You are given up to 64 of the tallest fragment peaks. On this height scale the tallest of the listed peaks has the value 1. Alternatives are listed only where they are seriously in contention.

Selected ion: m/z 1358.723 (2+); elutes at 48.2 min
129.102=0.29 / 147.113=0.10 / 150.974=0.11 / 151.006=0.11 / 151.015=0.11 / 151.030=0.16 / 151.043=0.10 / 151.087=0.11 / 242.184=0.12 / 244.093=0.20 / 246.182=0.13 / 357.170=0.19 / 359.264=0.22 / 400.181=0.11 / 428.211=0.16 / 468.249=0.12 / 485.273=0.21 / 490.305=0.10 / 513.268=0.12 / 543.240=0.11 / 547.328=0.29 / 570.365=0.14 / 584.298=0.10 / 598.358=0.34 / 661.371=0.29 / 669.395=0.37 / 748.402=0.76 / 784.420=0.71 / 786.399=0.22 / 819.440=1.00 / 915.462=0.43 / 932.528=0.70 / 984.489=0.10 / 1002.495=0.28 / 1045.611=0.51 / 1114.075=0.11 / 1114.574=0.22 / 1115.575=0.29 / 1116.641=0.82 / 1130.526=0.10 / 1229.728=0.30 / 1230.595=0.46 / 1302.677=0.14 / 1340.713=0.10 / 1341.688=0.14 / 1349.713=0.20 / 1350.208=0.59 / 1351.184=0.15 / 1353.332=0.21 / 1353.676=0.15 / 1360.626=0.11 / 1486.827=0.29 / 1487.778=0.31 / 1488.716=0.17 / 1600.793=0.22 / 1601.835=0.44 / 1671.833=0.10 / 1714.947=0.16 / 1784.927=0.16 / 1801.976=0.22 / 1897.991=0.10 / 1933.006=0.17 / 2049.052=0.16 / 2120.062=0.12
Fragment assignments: 129.102 is y1-H2O | 147.113 is y1 | 242.184 is b2 | 244.093 is internal DQ | 246.182 is y2 | 359.264 is y3 | 428.211 is internal DQLA | 468.249 is b4-NH3 | 485.273 is b4 | 490.305 is y4 | 547.328 is y5 | 570.365 is a5 | 598.358 is b5 | 661.371 is y6 | 669.395 is b6 | 748.402 is y7 | 784.420 is b7 | 819.440 is y8 | 915.462 is b8 | 932.528 is y9 | 984.489 is b9-H2O | 1002.495 is b9 | 1045.611 is y10 | 1114.075 is b21++ | 1114.574 is b21++ iso1 | 1115.575 is b10 | 1116.641 is y11 | 1229.728 is y12 | 1230.595 is b11 | 1349.713 is precursor-H2O++ | 1350.208 is precursor-NH3++ | 1486.827 is y14 | 1600.793 is b14 | 1601.835 is y15 | 1671.833 is b15 | 1714.947 is y16 | 1784.927 is b16 | 1801.976 is y17 | 1897.991 is b17 | 1933.006 is y18
Call: LKDQLADMSLDEQIALLASNGMLVK
Reliability: firm
Theoretical neutral mass: 2715.4187 Da; Backbone bonds with an ion: 21 of 24; From protein: Arsenate reductase and related (Amuc_0237, B2UMD1); Position in protein: 70-94; Species: Akkermansia muciniphila

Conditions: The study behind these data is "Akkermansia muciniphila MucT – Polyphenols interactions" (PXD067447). Sample organism: Akkermansia muciniphila ATCC BAA-835. The sample: strain: MucT (ATCC BAA-835); material: cells; medium: basal medium; treatment: vehicle control; time: 21 h. The proteins were cleaved with trypsin. Tandem mass spectra were obtained on Orbitrap Exploris 480 by means of HCD fragmentation.